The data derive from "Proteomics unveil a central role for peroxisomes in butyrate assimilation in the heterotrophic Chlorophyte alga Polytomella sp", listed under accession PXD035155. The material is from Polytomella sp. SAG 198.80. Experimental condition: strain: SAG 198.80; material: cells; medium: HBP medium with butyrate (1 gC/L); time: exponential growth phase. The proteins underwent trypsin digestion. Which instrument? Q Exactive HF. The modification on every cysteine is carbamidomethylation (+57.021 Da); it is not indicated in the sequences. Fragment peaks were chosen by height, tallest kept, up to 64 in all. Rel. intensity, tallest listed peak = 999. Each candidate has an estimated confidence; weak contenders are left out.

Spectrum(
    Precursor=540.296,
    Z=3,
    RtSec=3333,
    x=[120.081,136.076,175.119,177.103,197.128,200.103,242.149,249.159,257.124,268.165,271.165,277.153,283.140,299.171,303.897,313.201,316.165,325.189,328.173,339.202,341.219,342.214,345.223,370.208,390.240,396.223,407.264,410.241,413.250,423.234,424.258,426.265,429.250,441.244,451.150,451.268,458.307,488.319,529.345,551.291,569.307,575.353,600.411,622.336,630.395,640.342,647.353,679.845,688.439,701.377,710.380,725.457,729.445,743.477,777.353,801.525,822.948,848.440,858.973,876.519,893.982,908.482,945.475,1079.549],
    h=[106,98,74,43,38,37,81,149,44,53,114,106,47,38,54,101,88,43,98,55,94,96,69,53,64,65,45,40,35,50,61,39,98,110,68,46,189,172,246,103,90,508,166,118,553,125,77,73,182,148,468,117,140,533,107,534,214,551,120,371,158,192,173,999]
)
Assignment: QSFLDEGVLTALAVR
Assignment confidence: 99%
Mods: none; Molecular formula: C72H119N19O23; Matched intensity: 18%; Backbone bonds with an ion: 6 of 14; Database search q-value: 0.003; Protein match: Uncharacterized protein (PPAR00522_LOCUS15296, A0A7S0V633); Protein positions: 15-29; Observed mass: 1617.866 Da
Fragment matches: 120.081 = immonium F; 175.119 = y1; 345.223 = y3; 458.307 = y4; 529.345 = y5; 630.395 = y6; 743.477 = y7